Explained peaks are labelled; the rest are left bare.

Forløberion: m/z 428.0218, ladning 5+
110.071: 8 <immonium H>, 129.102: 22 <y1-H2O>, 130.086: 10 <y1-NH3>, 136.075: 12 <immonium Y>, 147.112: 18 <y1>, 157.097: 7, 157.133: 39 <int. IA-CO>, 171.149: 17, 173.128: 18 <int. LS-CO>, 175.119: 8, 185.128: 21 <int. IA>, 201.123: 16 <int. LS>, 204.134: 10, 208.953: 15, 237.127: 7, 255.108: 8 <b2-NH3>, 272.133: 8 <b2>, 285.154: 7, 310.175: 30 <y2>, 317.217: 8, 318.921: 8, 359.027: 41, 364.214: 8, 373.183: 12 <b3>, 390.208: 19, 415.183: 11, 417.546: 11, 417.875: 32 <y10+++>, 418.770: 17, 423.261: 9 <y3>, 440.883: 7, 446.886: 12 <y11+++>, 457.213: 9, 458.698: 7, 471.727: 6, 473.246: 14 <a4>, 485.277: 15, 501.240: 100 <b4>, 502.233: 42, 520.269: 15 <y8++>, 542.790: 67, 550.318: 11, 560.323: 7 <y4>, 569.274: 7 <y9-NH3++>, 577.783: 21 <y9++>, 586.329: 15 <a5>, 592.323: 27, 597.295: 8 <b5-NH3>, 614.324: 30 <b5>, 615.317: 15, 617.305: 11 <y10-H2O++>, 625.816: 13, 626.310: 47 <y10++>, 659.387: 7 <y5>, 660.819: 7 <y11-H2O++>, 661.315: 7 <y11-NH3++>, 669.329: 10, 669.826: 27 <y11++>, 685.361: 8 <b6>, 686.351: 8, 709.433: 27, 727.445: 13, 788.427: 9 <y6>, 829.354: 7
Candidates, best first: {"DRTQIALSPN(+0.98)NHEVHIYK": "highly likely", "DRTQIALSPNN(+0.98)HEVHIYK": "less likely"}
Modified residues: deamidation on N10
Calculated mass: 2135.0760 Da
Error: -1.6 ppm
Matched intensity: 56%
From protein: Actin-related protein 2/3 complex subunit 1A (ARPC1A, Q92747)
Protein's organism: Homo sapiens

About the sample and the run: Taxon: Homo sapiens. The protease used was trypsin. The data were collected using HCD fragmentation.